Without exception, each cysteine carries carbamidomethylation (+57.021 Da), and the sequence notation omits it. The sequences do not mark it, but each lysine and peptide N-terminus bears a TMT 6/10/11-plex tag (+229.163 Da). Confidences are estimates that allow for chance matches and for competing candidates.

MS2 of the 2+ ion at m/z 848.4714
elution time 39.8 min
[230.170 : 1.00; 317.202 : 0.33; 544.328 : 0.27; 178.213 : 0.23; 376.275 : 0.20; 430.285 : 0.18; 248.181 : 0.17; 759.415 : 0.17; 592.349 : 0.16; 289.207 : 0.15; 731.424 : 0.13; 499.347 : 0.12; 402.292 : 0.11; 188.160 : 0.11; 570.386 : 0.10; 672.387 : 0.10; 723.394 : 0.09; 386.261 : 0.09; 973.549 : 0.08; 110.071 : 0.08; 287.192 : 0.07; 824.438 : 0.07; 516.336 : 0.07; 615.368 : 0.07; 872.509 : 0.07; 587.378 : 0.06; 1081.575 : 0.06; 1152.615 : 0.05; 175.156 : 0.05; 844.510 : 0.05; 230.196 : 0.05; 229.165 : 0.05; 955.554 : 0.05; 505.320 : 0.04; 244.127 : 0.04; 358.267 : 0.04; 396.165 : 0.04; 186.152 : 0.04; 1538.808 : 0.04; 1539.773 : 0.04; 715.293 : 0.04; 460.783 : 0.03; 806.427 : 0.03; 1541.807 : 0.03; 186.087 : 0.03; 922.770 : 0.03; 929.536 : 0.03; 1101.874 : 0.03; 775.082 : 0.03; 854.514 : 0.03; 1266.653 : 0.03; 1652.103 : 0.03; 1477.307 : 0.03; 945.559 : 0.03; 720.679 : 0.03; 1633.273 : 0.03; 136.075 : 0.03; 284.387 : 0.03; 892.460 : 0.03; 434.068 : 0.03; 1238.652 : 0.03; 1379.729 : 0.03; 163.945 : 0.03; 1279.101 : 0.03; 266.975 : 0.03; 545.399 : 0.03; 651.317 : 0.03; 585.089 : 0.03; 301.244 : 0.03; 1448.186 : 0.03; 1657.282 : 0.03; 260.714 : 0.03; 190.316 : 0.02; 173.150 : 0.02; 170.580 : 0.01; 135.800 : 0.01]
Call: SLNAGSLTMSEK 0.99
Precursor error: +0.2 ppm | Explained intensity: 62% | Bonds covered: 11 of 11 | From protein: UTP--glucose-1-phosphate uridylyltransferase (Ugp2, Q91ZJ5) | Measured neutral mass: 1694.928 Da | Peptide ends: one end was not made by the enzyme | Stretches of unproven order: none
Annotation: 376.275 = y1 +K, 505.320 = y2 +E, 592.349 = y3 +S, 723.394 = y4 +M, 824.438 = y5 +T, 1081.575 = y8 +GSL, 1152.615 = y9 +A, 1266.653 = y10 +N, 1379.729 = y11 +L, 317.202 = b1 +S, 430.285 = b2 +L, 544.328 = b3 +N, 615.368 = b4 +A, 672.387 = b5 +G, 759.415 = b6 +S, 872.509 = b7 +L, 973.549 = b8 +T, 358.267 = y1-H2O, 806.427 = y5-H2O, 289.207 = a1, 402.292 = a2, 516.336 = a3, 731.424 = a6, 844.510 = a7, 945.559 = a8, 186.087 = internal-NA, 230.170 = cleaved tag

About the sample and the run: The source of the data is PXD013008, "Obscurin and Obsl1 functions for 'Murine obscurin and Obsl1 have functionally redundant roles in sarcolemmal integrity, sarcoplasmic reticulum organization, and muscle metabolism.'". Sample source (organism): Mus musculus. Experimental condition: run type: fraction series; material: soleus muscle. The digestion used trypsin. Data were collected with HCD fragmentation on LTQ Orbitrap Elite.